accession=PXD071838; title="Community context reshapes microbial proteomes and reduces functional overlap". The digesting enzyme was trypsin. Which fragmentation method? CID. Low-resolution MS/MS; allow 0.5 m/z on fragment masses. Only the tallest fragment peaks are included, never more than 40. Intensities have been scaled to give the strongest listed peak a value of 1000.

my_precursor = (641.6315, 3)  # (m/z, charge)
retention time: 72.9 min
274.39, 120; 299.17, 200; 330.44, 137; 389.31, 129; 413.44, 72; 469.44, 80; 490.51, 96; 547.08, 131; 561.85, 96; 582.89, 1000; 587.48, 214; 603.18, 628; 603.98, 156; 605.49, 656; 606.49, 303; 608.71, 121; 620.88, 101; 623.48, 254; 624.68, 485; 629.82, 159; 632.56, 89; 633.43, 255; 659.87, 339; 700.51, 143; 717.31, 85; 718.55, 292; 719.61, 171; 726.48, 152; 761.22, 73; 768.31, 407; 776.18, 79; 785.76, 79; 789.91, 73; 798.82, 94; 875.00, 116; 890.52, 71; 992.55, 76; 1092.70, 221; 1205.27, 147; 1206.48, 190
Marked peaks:
605.49  y5
603.18  b10 2+
768.31  b13 2+
659.87  b11 2+
606.49  y5 13C
718.55  y6
1092.70  b9
587.48  y5-H2O
299.17  a2
719.61  y6 13C
700.51  y6-H2O
547.08  b9 2+
389.31  y3
608.71  y11-H2O 2+
274.39  y2
875.00  b15 2+
490.51  y4
717.31  y13 2+ or b12 2+
761.22  b6
789.91  y14-H2O 2+
890.52  b7
Suggested sequence: YYYEAAEMALIDTDVR
Est. probability: 0.99
Molecular formula: C86H127N19O29S
Calculated mass: 1921.8768 Da
Backbone bonds with an ion: 9 of 15
Observed mass: 1921.873 Da
Stretches of unproven order: Y1-A6, M8-A9